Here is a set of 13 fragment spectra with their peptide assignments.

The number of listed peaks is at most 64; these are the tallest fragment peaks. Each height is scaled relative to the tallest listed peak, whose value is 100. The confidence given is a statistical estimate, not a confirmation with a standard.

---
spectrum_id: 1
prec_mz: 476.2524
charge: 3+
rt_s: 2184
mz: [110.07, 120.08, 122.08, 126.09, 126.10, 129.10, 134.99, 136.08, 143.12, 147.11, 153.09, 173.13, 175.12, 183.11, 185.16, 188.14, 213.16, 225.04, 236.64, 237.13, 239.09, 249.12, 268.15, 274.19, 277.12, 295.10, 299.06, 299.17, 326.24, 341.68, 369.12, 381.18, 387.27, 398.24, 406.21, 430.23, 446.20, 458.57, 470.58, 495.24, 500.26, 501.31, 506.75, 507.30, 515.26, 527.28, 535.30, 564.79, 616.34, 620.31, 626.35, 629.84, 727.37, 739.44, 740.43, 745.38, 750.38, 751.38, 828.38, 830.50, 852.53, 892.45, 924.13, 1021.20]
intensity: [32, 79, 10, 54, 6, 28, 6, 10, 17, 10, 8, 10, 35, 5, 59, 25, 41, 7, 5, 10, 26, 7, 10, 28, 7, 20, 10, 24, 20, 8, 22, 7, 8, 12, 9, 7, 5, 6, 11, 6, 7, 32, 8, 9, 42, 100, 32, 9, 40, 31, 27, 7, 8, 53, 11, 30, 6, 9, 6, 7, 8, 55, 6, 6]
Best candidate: (ac)-KQVHFEDNLVR (secure)
Formula: C63H99N19O19 | Taxon: Homo sapiens
Matched peaks:
* 110.07 = imm. H
* 120.08 = imm. F
* 143.12 = a_1
* 175.12 = y_1
* 185.16 = internal-LV-28
* 213.16 = internal-LV
* 237.13 = internal-VH
* 249.12 = internal-FE-28
* 268.15 = b_4^2
* 274.19 = y_2
* 277.12 = internal-FE
* 299.17 = b_2
* 341.68 = b_5^2
* 387.27 = y_3
* 398.24 = b_3
* 406.21 = b_6^2
* 470.58 = p-17^3
* 501.31 = y_4
* 507.30 = a_4
* 515.26 = y_8^2
* 535.30 = b_4
* 564.79 = y_9^2
* 616.34 = y_5
* 620.31 = y_10-17^2
* 727.37 = y_6-18
* 745.38 = y_6
* 892.45 = y_7

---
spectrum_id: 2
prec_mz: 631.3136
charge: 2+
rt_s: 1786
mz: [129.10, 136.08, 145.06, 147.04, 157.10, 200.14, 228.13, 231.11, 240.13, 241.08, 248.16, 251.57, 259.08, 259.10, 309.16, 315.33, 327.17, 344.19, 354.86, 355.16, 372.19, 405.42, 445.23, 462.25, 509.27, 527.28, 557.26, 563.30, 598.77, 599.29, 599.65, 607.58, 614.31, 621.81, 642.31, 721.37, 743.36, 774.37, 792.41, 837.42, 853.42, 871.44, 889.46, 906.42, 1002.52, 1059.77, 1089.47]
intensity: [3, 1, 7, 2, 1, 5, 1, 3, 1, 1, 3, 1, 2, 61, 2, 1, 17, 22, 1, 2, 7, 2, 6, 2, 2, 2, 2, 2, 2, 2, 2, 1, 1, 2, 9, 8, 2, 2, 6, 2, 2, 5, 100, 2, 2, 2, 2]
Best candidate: SGNIPAGTTVDTK selected as M+1 (probable)
Formula: C52H89N15O21 | Taxon: Homo sapiens
Matched peaks:
* 129.10 = y_1-18
* 145.06 = b_2
* 200.14 = internal-NI-28
* 228.13 = internal-NI
* 231.11 = a_3
* 248.16 = y_2
* 259.10 = b_3
* 327.17 = internal-PAGT
* 344.19 = a_4
* 355.16 = b_4-17
* 372.19 = b_4
* 445.23 = y_9^2
* 462.25 = y_4
* 527.28 = internal-PAGTTV
* 563.30 = y_5
* 721.37 = y_7
* 792.41 = y_8
* 871.44 = y_9-18
* 889.46 = y_9

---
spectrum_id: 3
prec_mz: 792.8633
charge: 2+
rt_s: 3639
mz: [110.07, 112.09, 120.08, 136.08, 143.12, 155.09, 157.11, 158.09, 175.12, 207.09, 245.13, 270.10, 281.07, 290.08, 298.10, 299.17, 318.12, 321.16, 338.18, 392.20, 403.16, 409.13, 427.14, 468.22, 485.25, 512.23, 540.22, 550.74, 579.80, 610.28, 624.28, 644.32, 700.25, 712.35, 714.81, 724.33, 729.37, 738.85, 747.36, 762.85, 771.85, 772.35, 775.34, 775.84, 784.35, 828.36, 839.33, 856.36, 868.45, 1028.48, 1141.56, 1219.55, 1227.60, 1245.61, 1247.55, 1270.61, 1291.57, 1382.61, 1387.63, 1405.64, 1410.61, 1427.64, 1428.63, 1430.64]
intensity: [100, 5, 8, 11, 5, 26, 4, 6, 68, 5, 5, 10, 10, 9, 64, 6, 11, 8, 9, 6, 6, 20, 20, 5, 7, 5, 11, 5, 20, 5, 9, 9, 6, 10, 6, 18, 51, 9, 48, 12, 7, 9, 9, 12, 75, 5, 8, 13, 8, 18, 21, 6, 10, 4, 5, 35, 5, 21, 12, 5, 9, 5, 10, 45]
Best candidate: HC(cam)ELC(cam)RPFFYR (secure)
Formula: C71H101N21O17S2 | Taxon: Homo sapiens
Matched peaks:
* 110.07 = imm. H
* 112.09 = imm. R-17
* 120.08 = imm. F
* 136.08 = imm. Y
* 157.11 = y_1-18
* 158.09 = y_1-17
* 175.12 = y_1
* 245.13 = internal-PF
* 270.10 = a_2
* 290.08 = internal-C(cam)E
* 298.10 = b_2
* 321.16 = y_2-17
* 338.18 = y_2
* 392.20 = internal-PFF
* 403.16 = internal-C(cam)EL
* 409.13 = b_3-18
* 427.14 = b_3
* 468.22 = y_3-17
* 485.25 = y_3
* 512.23 = a_4
* 540.22 = b_4
* 550.74 = b_8^2
* 579.80 = y_8^2
* 624.28 = b_9^2
* 644.32 = y_9^2
* 700.25 = b_5
* 712.35 = y_5-17
* 724.33 = y_10^2
* 729.37 = y_5
* 784.35 = p-17^2
* 828.36 = a_6
* 839.33 = b_6-17
* 856.36 = b_6
* 868.45 = y_6-17
* 1028.48 = y_7-17
* 1141.56 = y_8-17
* 1219.55 = a_9
* 1247.55 = b_9
* 1270.61 = y_9-17
* 1382.61 = a_10
* 1410.61 = b_10
* 1430.64 = y_10-17

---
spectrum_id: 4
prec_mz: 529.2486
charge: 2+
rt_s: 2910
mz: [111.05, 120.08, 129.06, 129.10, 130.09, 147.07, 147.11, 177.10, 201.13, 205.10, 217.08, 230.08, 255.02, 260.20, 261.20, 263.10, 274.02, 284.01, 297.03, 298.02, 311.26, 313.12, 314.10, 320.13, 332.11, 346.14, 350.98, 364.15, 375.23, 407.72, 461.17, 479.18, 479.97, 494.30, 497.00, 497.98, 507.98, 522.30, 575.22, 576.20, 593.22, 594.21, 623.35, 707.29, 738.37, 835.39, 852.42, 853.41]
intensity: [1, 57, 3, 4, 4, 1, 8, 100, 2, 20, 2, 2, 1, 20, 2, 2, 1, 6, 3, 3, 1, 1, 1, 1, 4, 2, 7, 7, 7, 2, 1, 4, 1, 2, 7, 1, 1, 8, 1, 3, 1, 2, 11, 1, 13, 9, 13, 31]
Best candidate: GFN(deam)DTFDLK (secure)
Formula: C48H68N10O17
Matched peaks:
* 120.08 = imm. F
* 129.10 = y_1-18
* 130.09 = y_1-17
* 147.11 = y_1
* 177.10 = a_2
* 205.10 = b_2
* 217.08 = internal-DT
* 260.20 = y_2
* 263.10 = internal-FN(deam)
* 314.10 = internal-N(deam)DT-18
* 320.13 = b_3
* 332.11 = internal-N(deam)DT
* 346.14 = internal-DTF-18
* 364.15 = internal-DTF
* 375.23 = y_3
* 479.18 = internal-FN(deam)DT
* 522.30 = y_4
* 623.35 = y_5
* 738.37 = y_6
* 835.39 = y_7-18
* 853.41 = y_7

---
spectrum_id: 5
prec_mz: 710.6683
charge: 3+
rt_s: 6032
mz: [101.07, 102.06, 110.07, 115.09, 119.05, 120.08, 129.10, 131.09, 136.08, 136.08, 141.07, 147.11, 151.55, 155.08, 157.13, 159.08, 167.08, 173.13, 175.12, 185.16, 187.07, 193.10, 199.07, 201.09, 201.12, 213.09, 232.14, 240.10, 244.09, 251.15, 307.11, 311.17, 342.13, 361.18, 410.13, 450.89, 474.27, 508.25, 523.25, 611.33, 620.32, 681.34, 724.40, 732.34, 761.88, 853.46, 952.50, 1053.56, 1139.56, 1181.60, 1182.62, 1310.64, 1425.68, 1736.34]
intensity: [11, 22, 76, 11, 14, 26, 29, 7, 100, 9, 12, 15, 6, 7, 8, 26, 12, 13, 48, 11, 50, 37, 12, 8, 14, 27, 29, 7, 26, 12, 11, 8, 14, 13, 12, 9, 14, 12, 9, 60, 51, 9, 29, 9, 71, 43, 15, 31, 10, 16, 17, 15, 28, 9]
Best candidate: GEGYSNPN(deam)EGATVEIHLEGR (secure)
Formula: C89H136N26O35 | Taxon: Homo sapiens
Matched peaks:
* 102.06 = imm. E
* 110.07 = imm. H
* 136.08 = imm. Y
* 159.08 = a_2
* 173.13 = internal-TV-28
* 175.12 = y_1
* 187.07 = b_2
* 201.12 = internal-TV
* 213.09 = internal-PN(deam)
* 232.14 = y_2
* 244.09 = b_3
* 251.15 = internal-IH
* 342.13 = internal-PN(deam)E
* 361.18 = y_3
* 474.27 = y_4
* 611.33 = y_5
* 724.40 = y_6
* 761.88 = y_14^2
* 853.46 = y_7
* 1053.56 = y_9

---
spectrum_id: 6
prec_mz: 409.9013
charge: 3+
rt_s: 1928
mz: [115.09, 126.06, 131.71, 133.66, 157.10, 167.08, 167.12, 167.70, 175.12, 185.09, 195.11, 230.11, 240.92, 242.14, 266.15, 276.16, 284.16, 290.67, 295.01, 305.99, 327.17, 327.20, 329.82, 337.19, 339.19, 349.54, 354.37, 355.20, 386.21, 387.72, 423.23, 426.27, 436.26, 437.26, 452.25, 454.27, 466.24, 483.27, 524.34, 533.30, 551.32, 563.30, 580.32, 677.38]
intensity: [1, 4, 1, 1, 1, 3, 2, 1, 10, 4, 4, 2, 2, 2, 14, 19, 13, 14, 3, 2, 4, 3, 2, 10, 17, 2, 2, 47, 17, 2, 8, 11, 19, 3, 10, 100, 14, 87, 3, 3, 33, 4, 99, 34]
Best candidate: PSVAVPPPPPNR (secure)
Formula: C56H90N16O15 | Taxon: Homo sapiens
Matched peaks:
* 157.10 = a_2
* 167.08 = b_2-18
* 167.12 = internal-PP-28
* 175.12 = y_1
* 185.09 = b_2
* 195.11 = internal-PP
* 242.14 = y_4^2
* 266.15 = b_3-18
* 284.16 = b_3
* 290.67 = y_5^2
* 327.20 = a_4
* 337.19 = b_4-18
* 339.19 = y_6^2
* 355.20 = b_4
* 386.21 = y_3
* 387.72 = y_7^2
* 426.27 = a_5
* 436.26 = b_5-18
* 437.26 = y_8^2
* 454.27 = b_5
* 466.24 = y_4-17
* 483.27 = y_4
* 551.32 = b_6
* 563.30 = y_5-17
* 580.32 = y_5
* 677.38 = y_6

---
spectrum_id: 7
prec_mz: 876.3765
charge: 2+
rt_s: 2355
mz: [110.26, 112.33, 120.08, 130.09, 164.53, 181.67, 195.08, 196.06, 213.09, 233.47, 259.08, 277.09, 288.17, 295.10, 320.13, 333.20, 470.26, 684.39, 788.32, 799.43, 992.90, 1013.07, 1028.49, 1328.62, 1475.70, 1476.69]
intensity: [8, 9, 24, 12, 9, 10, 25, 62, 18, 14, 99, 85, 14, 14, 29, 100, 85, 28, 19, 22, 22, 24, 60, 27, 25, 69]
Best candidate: EM(ox)FGDQNDDTLHWK (probable)
Formula: C75H106N20O27S | Taxon: Homo sapiens
Matched peaks:
* 120.08 = imm. F
* 130.09 = y_1-17
* 213.09 = b_2-64
* 259.08 = b_2-18
* 277.09 = b_2
* 320.13 = internal-FGD
* 333.20 = y_2
* 470.26 = y_3
* 684.39 = y_5
* 799.43 = y_6
* 1028.49 = y_8

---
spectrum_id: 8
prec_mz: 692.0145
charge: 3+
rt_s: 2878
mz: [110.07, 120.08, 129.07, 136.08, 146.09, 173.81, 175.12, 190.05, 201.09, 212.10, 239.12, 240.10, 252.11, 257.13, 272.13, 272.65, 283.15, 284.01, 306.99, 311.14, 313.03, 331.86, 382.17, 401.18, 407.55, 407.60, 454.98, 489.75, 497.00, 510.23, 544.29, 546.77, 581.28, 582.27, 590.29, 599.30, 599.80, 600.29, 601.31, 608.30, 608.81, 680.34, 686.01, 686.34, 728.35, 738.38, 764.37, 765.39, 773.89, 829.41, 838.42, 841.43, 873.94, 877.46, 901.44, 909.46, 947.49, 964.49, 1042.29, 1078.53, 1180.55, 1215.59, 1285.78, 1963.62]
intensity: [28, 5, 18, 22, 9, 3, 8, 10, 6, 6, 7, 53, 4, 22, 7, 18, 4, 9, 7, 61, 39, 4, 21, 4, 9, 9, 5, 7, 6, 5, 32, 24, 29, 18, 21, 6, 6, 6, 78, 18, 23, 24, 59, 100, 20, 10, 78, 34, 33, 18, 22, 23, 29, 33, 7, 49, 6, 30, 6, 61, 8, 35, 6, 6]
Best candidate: QQAAQ(deam)AFIHNSLYGPGTNR (secure)
Formula: C90H136N28O29 | Taxon: Homo sapiens
Matched peaks:
* 110.07 = imm. H
* 120.08 = imm. F
* 136.08 = imm. Y
* 175.12 = y_1
* 201.09 = internal-AQ(deam)
* 212.10 = internal-GPG
* 239.12 = b_2-18
* 240.10 = b_2-17
* 252.11 = internal-HN
* 257.13 = b_2
* 272.13 = internal-AAQ(deam)
* 272.65 = y_5^2
* 311.14 = b_3-17
* 382.17 = b_4-17
* 489.75 = b_9-18^2
* 544.29 = y_5
* 546.77 = b_10-18^2
* 581.28 = b_6-18
* 590.29 = b_11-18^2
* 599.80 = y_11-17^2
* 601.31 = y_6
* 608.30 = y_11^2
* 608.81 = y_11^2 M+1
* 686.01 = p-18^3
* 686.34 = p-17^3
* 728.35 = b_7-18
* 738.38 = y_13^2
* 764.37 = y_7
* 765.39 = y_14-17^2
* 773.89 = y_14^2
* 829.41 = y_15-18^2
* 838.42 = y_15^2
* 841.43 = b_8-18
* 873.94 = y_16^2
* 877.46 = y_8
* 909.46 = y_17^2
* 964.49 = y_9
* 1078.53 = y_10
* 1180.55 = b_11-17
* 1215.59 = y_11

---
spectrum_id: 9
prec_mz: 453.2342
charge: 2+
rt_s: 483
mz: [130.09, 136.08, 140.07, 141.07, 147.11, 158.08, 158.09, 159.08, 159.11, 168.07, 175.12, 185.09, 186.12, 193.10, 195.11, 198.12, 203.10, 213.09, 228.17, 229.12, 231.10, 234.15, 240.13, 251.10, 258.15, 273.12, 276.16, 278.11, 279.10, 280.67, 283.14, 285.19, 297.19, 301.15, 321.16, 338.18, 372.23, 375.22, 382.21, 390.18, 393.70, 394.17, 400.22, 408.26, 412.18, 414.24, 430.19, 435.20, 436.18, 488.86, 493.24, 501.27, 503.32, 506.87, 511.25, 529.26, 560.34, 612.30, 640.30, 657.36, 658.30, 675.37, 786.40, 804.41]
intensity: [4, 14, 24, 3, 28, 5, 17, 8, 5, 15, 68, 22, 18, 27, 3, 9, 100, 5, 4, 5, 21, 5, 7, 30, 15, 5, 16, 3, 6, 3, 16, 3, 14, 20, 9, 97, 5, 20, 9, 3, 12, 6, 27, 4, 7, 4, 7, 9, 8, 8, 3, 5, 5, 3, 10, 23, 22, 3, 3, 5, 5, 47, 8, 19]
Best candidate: TEDGKVEK (secure)
Formula: C37H64N10O16 | Taxon: Homo sapiens
Matched peaks:
* 130.09 = y_1-17
* 147.11 = y_1
* 186.12 = internal-GK
* 203.10 = a_2
* 213.09 = b_2-18
* 228.17 = internal-KV
* 229.12 = internal-VE
* 231.10 = b_2
* 258.15 = y_2-18
* 276.16 = y_2
* 280.67 = y_5^2
* 285.19 = internal-GKV
* 301.15 = internal-DGK
* 375.22 = y_3
* 393.70 = y_7-18^2
* 400.22 = internal-DGKV
* 414.24 = internal-GKVE
* 430.19 = internal-EDGK
* 503.32 = y_4
* 560.34 = y_5
* 612.30 = b_6-18
* 657.36 = y_6-18
* 675.37 = y_6
* 786.40 = y_7-18
* 804.41 = y_7

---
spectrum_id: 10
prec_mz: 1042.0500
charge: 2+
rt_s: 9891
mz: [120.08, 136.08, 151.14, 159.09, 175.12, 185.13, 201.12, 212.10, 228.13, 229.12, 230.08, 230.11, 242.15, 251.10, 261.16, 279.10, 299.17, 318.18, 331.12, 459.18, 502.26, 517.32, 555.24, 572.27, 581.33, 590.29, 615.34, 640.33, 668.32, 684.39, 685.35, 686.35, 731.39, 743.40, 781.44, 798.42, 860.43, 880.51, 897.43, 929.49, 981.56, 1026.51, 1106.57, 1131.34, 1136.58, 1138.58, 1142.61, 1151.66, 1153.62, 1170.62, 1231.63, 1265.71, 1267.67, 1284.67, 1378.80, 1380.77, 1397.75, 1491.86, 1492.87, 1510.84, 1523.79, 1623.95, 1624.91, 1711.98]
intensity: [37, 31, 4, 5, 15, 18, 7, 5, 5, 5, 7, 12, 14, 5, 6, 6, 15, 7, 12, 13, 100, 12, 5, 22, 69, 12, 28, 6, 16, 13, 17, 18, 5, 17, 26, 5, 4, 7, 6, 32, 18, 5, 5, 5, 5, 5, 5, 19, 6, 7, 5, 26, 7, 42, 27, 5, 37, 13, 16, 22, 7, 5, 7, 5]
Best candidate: DNTQLLINQLWQLPTER selected as M+1 (probable)
Formula: C92H148N26O29 | Taxon: Homo sapiens
Matched peaks:
* 159.09 = imm. W
* 175.12 = y_1
* 212.10 = internal-TQ-18
* 228.13 = internal-IN
* 230.08 = b_2
* 230.11 = internal-TQ
* 242.15 = internal-QL
* 331.12 = b_3
* 459.18 = b_4
* 502.26 = y_4
* 555.24 = b_5-17
* 572.27 = b_5
* 615.34 = y_5
* 668.32 = b_6-17
* 685.35 = b_6
* 743.40 = y_6
* 929.49 = y_7
* 1136.58 = b_10-17
* 1153.62 = b_10
* 1170.62 = y_9
* 1284.67 = y_10
* 1397.75 = y_11
* 1510.84 = y_12
* 1623.95 = y_13

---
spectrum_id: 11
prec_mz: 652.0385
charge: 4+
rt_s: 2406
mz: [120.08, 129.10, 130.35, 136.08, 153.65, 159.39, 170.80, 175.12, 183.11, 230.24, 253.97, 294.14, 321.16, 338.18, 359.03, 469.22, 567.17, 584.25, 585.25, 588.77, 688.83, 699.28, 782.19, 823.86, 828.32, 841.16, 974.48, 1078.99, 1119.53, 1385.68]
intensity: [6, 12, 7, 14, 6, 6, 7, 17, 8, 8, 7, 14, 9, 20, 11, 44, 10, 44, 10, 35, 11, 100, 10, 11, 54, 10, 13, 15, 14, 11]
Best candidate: ETIVHQHEYGPEENLEDDMYR selected as M+1 (probable)
Formula: C111H162N30O41S | Taxon: Homo sapiens
Matched peaks:
* 136.08 = imm. Y
* 175.12 = y_1
* 321.16 = y_2-17
* 338.18 = y_2
* 469.22 = y_3
* 584.25 = y_4
* 588.77 = b_10-18^2
* 699.28 = y_5
* 823.86 = b_14-17^2
* 828.32 = y_6
* 974.48 = b_8
* 1119.53 = b_9-18

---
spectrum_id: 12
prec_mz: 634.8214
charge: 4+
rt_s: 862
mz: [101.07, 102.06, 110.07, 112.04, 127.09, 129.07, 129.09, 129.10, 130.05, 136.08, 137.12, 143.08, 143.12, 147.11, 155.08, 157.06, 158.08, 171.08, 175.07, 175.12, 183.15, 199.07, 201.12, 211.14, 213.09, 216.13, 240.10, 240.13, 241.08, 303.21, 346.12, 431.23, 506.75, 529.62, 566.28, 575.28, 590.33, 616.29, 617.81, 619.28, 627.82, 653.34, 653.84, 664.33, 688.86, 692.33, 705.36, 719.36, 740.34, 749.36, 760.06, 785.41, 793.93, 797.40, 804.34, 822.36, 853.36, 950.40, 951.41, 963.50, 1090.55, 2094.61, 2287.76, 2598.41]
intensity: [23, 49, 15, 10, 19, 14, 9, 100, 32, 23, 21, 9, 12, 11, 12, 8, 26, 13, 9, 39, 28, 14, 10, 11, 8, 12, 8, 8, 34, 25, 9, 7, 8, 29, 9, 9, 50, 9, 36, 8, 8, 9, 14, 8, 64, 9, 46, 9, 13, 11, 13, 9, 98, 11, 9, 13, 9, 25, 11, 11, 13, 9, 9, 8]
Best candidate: (ac)-SESSSKSSQPLASKQEKDGTEKR (secure)
Formula: C102H174N32O43 | Taxon: Homo sapiens
Matched peaks:
* 101.07 = imm. Q
* 102.06 = a_1
* 130.05 = b_1
* 157.06 = internal-SS-18
* 175.07 = internal-SS
* 175.12 = y_1
* 183.15 = internal-PL-28
* 211.14 = internal-PL
* 216.13 = internal-SK
* 241.08 = b_2-18
* 303.21 = y_2
* 346.12 = b_3
* 529.62 = y_14^3
* 590.33 = y_5
* 616.29 = b_12^2
* 653.34 = y_11^2
* 653.84 = y_11^2 M+1
* 688.86 = y_12^2
* 705.36 = y_6
* 760.06 = y_21^3
* 785.41 = y_14-17^2
* 793.93 = y_14^2
* 804.34 = b_8-18
* 822.36 = b_8
* 950.40 = b_9
* 1090.55 = y_9

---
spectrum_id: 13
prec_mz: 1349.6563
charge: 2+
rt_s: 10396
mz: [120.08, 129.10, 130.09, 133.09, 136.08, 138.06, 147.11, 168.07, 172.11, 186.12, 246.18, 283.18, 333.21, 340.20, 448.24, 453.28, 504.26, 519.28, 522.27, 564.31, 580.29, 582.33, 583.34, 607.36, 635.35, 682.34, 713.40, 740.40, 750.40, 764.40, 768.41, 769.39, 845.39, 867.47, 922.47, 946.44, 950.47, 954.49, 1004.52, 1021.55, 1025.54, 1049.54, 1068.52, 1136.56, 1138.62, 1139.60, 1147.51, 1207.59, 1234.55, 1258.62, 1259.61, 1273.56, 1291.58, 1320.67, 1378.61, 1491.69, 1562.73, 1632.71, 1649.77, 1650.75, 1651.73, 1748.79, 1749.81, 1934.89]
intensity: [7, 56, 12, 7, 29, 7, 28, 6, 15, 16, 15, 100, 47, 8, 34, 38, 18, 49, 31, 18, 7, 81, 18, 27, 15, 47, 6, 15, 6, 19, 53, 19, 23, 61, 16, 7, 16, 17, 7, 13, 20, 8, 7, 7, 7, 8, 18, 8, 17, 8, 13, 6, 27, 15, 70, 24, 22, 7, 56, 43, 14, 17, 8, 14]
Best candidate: (pyro)-QAPGKGLEWVSAISGSGGSTYYADSVK (secure)
Formula: C120H180N30O41 | Taxon: Homo sapiens
Matched peaks:
* 129.10 = y_1-18
* 130.09 = y_1-17
* 136.08 = imm. Y
* 147.11 = y_1
* 186.12 = internal-GK
* 246.18 = y_2
* 283.18 = internal-PGK
* 333.21 = y_3
* 340.20 = internal-PGKG
* 448.24 = y_4
* 453.28 = internal-PGKGL
* 504.26 = b_6-18
* 519.28 = y_5
* 522.27 = b_6
* 582.33 = internal-PGKGLE
* 607.36 = a_7
* 635.35 = b_7
* 682.34 = y_6
* 764.40 = b_8
* 845.39 = y_7
* 922.47 = a_9
* 946.44 = y_8
* 950.47 = b_9
* 1049.54 = b_10
* 1136.56 = b_11
* 1147.51 = y_11
* 1234.55 = y_12
* 1258.62 = y_25^2
* 1273.56 = y_13-18
* 1291.58 = y_13
* 1320.67 = b_13
* 1378.61 = y_14
* 1491.69 = y_15
* 1562.73 = y_16
* 1632.71 = y_17-17
* 1649.77 = y_17
* 1934.89 = y_19

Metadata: Species sampled: Homo sapiens. Peptides were produced with trypsin as the protease. Fragmentation was done with HCD.